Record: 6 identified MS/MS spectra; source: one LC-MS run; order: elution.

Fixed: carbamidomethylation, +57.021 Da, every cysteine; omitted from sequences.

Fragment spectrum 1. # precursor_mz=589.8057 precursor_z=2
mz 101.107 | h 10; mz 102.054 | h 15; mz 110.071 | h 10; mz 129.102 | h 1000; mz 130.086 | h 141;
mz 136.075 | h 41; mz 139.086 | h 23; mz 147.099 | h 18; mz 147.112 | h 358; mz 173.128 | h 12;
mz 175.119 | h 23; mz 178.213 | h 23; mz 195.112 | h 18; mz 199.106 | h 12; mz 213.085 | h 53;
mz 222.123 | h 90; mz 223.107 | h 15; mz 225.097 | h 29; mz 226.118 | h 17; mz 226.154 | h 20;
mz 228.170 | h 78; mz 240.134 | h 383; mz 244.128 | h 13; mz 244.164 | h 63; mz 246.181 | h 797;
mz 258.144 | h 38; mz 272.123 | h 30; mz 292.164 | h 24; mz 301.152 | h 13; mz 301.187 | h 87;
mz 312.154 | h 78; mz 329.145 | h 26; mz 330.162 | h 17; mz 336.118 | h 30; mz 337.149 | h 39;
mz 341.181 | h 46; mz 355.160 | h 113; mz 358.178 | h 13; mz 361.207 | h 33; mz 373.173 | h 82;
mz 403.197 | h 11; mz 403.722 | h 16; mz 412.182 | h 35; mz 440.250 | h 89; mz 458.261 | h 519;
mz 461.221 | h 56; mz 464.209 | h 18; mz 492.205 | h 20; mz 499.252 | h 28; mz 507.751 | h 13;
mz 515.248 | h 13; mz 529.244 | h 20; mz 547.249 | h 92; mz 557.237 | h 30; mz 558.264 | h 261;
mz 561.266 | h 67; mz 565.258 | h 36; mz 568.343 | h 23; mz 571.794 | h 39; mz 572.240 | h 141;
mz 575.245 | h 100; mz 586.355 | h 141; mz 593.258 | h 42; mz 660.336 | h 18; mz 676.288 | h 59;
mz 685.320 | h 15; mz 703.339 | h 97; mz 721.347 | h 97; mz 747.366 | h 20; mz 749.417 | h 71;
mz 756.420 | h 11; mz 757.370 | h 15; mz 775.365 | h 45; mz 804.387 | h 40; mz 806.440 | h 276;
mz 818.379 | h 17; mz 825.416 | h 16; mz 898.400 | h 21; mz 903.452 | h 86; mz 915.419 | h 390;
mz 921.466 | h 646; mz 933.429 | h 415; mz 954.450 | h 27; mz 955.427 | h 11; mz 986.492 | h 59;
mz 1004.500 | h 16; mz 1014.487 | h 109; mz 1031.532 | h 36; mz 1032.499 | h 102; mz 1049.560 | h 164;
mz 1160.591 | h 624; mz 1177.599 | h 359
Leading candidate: EKDGYKPDVK 99%
Mods: none; Calculated mass: 1177.5979 Da; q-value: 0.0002
Labelled peaks: 147.112: y1, 246.181: y2, 361.207: y3, 458.261: y4, 586.355: y5, 749.417: y6, 806.440: y7, 403.722: y7 2+, 921.466: y8, 1049.560: y9, 258.144: b2, 373.173: b3, 593.258: b5, 721.347: b6, 933.429: b8, 1032.499: b9, 129.102: y1-H2O, 130.086: y1-NH3, 228.170: y2-H2O, 440.250: y4-H2O, 568.343: y5-H2O, 903.452: y8-H2O, 240.134: b2-H2O, 355.160: b3-H2O, 412.182: b4-H2O, 575.245: b5-H2O, 703.339: b6-H2O, 915.419: b8-H2O, 1014.487: b9-H2O, 507.751: b9-H2O 2+, 102.054: a1, 565.258: a5, 1004.500: a9, 213.085: internal-PD, 226.154: internal-KP, 244.128: internal-KD, 292.164: internal-YK, 301.152: internal-KDG, 312.154: internal-PDV, 336.118: internal-DGY, 341.181: internal-KPD, 464.209: internal-KDGY, 101.107: K immonium, 136.075: Y immonium

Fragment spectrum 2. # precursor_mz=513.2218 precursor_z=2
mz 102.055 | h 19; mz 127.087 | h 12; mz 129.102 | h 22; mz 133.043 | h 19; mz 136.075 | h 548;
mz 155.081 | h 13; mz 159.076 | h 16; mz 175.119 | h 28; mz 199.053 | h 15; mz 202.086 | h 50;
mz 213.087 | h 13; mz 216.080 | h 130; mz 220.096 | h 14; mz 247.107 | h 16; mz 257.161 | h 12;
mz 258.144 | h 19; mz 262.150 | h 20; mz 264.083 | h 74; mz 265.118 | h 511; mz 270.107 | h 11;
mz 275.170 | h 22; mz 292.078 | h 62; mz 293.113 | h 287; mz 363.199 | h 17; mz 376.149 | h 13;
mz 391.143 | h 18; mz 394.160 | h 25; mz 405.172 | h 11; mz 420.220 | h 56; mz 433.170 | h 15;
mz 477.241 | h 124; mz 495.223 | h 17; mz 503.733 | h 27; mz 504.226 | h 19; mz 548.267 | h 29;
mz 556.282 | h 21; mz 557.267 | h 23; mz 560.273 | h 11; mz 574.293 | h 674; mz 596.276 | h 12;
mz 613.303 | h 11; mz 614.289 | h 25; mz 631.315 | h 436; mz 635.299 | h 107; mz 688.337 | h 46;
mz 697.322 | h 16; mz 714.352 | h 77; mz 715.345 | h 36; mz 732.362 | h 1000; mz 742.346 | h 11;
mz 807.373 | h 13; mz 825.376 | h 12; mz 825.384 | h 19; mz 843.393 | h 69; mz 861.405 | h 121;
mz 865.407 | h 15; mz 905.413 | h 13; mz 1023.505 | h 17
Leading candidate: CMVSGSEQK 90%
Mods: only the fixed ones; Calculated mass: 1024.4318 Da; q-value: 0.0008
Labelled peaks: 275.170: y2, 548.267: y5, 635.299: y6, 865.407: y8, 292.078: b2, 391.143: b3, 129.102: y1-H2O, 257.161: y2-H2O, 258.144: y2-NH3, 133.043: a1, 264.083: a2, 102.055: E immonium

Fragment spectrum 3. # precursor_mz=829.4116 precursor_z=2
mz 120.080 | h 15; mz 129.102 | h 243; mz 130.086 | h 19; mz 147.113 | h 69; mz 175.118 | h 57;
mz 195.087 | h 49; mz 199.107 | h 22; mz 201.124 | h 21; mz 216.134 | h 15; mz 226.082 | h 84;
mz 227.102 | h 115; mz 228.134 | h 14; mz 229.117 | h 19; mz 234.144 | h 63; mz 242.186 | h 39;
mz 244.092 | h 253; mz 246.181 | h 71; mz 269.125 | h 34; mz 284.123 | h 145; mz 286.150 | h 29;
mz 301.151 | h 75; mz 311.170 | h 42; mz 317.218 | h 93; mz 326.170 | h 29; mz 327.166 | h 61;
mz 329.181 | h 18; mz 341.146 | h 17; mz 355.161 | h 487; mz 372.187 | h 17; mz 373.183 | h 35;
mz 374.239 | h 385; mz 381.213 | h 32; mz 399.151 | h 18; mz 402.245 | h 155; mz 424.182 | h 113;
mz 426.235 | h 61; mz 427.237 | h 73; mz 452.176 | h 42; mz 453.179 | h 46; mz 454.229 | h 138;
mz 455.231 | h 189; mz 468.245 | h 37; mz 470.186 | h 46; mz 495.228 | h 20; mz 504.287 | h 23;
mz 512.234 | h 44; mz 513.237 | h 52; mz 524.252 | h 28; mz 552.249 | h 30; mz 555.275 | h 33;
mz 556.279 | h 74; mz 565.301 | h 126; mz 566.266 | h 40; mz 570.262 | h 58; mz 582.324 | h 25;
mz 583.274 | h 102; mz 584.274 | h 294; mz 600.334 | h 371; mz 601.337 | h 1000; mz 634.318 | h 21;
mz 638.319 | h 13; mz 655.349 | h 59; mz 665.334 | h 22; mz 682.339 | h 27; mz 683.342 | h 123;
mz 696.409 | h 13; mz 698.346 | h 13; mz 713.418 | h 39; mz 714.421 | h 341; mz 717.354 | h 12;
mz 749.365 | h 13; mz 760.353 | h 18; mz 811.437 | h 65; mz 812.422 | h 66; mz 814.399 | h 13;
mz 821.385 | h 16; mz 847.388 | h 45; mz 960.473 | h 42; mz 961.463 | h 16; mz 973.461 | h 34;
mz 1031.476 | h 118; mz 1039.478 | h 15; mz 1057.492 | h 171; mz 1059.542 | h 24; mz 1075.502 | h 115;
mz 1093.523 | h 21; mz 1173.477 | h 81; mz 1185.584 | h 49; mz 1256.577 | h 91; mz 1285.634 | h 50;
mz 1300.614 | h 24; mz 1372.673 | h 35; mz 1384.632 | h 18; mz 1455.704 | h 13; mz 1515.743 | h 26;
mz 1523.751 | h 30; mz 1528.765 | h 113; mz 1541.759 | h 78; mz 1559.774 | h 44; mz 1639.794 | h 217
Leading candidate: ERSPEVLSGGEDGAVR 90%
Mods: none; Calculated mass: 1656.8067 Da; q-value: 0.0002
Labelled peaks: 175.118: y1, 402.245: y4, 760.353: y8, 847.388: y9, 960.473: y10, 1059.542: y11, 1285.634: y13, 1372.673: y14, 1528.765: y15, 286.150: b2, 373.183: b3, 698.346: b6, 811.437: b7, 1256.577: b12, 1384.632: b14, 634.318: y13-H2O 2+, 269.125: b2-NH3

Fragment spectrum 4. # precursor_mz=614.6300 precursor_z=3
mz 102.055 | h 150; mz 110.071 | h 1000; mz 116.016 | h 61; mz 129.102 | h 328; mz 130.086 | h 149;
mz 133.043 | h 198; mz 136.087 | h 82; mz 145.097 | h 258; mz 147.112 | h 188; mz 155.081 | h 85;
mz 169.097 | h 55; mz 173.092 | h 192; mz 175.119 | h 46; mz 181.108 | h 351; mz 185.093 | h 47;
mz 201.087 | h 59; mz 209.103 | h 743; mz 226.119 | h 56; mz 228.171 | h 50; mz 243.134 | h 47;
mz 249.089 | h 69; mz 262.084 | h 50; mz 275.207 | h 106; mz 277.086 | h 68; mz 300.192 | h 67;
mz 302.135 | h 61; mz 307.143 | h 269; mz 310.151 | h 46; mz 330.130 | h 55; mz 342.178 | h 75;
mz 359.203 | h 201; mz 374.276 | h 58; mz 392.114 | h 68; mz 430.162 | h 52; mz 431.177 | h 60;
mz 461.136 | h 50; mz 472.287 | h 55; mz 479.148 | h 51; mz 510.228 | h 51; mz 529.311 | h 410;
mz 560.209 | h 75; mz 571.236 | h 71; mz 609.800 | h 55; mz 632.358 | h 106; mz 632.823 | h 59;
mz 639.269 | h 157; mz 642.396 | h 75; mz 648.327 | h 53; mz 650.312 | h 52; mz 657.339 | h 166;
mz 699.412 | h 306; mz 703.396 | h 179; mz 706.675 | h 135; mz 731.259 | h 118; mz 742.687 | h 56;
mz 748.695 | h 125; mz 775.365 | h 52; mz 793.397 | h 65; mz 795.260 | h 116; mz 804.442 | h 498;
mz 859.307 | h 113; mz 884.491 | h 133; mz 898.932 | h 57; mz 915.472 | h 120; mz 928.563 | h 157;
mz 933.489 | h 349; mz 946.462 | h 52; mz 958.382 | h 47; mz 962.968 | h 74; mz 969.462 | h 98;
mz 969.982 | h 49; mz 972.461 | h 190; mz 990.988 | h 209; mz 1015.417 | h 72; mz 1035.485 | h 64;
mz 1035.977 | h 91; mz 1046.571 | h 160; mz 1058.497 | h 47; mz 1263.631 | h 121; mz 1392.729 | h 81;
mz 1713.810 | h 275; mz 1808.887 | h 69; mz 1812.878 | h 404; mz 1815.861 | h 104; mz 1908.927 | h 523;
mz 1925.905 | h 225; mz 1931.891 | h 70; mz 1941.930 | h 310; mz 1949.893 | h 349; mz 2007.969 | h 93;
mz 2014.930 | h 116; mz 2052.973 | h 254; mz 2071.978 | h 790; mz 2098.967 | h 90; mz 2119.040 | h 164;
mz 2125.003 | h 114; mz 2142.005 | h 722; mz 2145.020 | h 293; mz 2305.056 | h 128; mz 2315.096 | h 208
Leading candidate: NM(+15.99)MNHSQVGQGIGIPSR 85% / NMM(+15.99)NHSQVGQGIGIPSR 15%
Too few site-determining ions to place the modification firmly.
Mods: oxidation on M2; Calculated mass: 1840.8672 Da; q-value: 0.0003
Labelled peaks (best match): 175.119: y1, 359.203: y3, 472.287: y4, 529.311: y5, 642.396: y6, 699.412: y7, 884.491: y9, 262.084: b2, 731.259: b6, 859.307: b7, 430.162: b7 2+, 958.382: b8, 1015.417: b9, 342.178: y3-NH3, 110.071: H immonium

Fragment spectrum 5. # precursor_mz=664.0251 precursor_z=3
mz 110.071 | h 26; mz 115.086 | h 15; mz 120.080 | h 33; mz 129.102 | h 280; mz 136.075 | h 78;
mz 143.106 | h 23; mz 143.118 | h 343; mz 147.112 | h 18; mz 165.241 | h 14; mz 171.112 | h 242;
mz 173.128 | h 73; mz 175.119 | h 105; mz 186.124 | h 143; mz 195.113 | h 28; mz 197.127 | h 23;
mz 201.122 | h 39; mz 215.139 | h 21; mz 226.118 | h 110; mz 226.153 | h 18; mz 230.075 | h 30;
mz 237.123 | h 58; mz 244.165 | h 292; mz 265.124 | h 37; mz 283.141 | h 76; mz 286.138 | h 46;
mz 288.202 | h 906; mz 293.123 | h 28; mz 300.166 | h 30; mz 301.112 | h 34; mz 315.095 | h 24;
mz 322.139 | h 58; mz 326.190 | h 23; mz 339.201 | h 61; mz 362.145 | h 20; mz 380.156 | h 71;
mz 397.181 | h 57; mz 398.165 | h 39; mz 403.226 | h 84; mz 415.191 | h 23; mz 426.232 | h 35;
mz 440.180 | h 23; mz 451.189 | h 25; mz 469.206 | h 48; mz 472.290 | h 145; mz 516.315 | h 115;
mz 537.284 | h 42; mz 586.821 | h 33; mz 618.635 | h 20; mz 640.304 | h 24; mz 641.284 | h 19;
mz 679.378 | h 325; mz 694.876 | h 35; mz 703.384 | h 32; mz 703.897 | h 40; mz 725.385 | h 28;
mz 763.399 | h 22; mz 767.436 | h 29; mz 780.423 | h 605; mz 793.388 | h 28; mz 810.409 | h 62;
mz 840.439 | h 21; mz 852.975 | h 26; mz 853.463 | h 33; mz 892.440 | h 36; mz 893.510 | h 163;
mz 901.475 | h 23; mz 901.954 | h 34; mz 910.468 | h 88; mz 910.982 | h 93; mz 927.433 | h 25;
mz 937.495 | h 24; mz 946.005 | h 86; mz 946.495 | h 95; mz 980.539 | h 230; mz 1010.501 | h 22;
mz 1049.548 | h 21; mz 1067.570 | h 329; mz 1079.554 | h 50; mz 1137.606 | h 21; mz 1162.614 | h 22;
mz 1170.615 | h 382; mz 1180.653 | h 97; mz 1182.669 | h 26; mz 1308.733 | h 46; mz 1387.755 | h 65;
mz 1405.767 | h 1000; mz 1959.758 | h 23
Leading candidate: VADNGKPQLSSLTYIDIR 99%
Mods: none; Calculated mass: 1989.0531 Da; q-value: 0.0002
Labelled peaks: 175.119: y1, 288.202: y2, 403.226: y3, 516.315: y4, 679.378: y5, 780.423: y6, 893.510: y7, 980.539: y8, 1067.570: y9, 1180.653: y10, 1308.733: y11, 1405.767: y12, 703.384: y12 2+, 767.436: y13 2+, 852.975: y15 2+, 910.468: y16 2+, 946.005: y17 2+, 171.112: b2, 286.138: b3, 810.409: b8, 763.399: y6-NH3, 1049.548: y9-H2O, 1387.755: y12-H2O, 694.876: y12-NH3 2+, 901.475: y16-H2O 2+, 901.954: y16-NH3 2+, 937.495: y17-NH3 2+, 440.180: b5-NH3, 793.388: b8-NH3, 1079.554: b11-H2O, 143.118: a2, 173.128: internal-LS-CO, 186.124: internal-GK, 197.127: internal-LT-H2O, 201.122: internal-LS, 215.139: internal-LT, 226.118: internal-PQ, 226.153: internal-KP, 230.075: internal-DN, 300.166: internal-NGK, 301.112: internal-ADN, 339.201: internal-PQL, 415.191: internal-DNGK, 426.232: internal-PQLS, 136.075: Y immonium

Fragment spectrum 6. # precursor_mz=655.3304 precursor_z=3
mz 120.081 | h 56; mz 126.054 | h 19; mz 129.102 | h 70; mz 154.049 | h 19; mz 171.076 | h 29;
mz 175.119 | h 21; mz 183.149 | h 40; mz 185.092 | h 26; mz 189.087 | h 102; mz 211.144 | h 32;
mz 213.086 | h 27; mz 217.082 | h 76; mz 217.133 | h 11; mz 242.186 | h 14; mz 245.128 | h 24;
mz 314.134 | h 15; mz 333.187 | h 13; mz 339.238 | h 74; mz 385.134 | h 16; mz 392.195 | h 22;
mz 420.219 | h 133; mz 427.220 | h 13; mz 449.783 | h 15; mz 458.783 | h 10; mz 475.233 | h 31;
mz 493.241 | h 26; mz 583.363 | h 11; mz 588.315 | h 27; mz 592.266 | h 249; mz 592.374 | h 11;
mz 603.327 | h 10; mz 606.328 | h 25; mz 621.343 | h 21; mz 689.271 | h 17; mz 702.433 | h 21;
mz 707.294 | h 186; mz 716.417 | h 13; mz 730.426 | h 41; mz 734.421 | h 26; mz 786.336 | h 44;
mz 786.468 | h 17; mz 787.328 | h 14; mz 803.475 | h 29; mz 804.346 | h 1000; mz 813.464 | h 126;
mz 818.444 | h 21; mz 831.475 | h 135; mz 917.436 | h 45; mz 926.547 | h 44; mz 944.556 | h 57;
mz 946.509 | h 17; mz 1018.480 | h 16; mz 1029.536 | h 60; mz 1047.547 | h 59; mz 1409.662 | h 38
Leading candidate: SEPLKPFFTLPDGDSASR 99%
Mods: none; Calculated mass: 1962.9687 Da; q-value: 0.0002
Labelled peaks: 175.119: y1, 333.187: y3, 420.219: y4, 592.266: y6, 707.294: y7, 804.346: y8, 917.436: y9, 1018.480: y10, 1409.662: y13, 217.082: b2, 314.134: b3, 427.220: b4, 946.509: b8, 1047.547: b9, 786.336: y8-H2O, 1029.536: b9-H2O, 189.087: a2, 183.149: internal-PL-CO, 185.092: internal-PD-CO, 211.144: internal-PL, 213.086: internal-PD, 217.133: internal-PF-CO, 242.186: internal-LK, 245.128: internal-PF, 339.238: internal-PLK, 385.134: internal-PDGD, 392.195: internal-PFF, 493.241: internal-PFFT, 583.363: internal-PLKPF, 606.328: internal-PFFTL, 730.426: internal-PLKPFF, 120.081: F immonium

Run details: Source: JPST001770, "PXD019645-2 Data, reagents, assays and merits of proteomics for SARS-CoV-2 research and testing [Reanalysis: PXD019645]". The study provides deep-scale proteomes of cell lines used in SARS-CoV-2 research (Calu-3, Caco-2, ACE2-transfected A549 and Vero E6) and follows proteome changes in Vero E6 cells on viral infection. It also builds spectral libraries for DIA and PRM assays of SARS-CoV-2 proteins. Digested with trypsin. The mass spectrometer was Orbitrap Fusion Lumos.